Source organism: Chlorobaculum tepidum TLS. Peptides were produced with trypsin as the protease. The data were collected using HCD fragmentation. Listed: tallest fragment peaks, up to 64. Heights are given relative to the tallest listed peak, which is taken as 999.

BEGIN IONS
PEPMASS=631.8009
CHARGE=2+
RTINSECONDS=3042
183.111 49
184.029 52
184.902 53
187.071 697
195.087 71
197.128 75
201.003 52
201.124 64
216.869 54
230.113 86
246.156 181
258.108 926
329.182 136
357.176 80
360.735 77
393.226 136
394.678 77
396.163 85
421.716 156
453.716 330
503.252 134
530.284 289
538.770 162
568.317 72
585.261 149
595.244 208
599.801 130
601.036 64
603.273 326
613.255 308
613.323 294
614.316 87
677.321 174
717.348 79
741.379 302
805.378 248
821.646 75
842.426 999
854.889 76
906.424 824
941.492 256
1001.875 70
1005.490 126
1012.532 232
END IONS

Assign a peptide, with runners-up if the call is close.
GEAVTQM[+15.9949]HFAR
Conf.: 99%
Competing matches: none in contention

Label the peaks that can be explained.
- VT-H2O internal, 183.111
- b_2, 187.071
- VT internal, 201.124
- a_3, 230.113
- y_2, 246.156
- b_3, 258.108
- a_4, 329.182
- b_4, 357.176
- y_3, 393.226
- y_6-NH3^2, 394.678
- y_7-CH4SO^2, 421.716
- y_7^2, 453.716
- y_8^2, 503.252
- y_4, 530.284
- y_9^2, 538.770
- precursor-CH4SO^2, 599.801
- y_5-CH4SO, 613.323
- y_5, 677.321
- y_6-CH4SO, 741.379
- y_6, 805.378
- y_7-CH4SO, 842.426
- y_7, 906.424
- y_8-CH4SO, 941.492
- y_8, 1005.490
- y_9-CH4SO, 1012.532

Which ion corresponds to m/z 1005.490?
The peak at m/z 1005.490 is assigned to y_8, which represents the last 8 residues (VTQMHFAR), charge 1+.

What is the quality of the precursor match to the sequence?
Taking 631.8010 as the calculated m/z, the error equals -0.1 ppm.

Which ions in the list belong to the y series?
y2, y3, y4, y5, y6, y7, y8 and y9.

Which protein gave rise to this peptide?
Phosphomethylpyrimidine synthase (thiC, Q8KCH9), residues 109 to 119.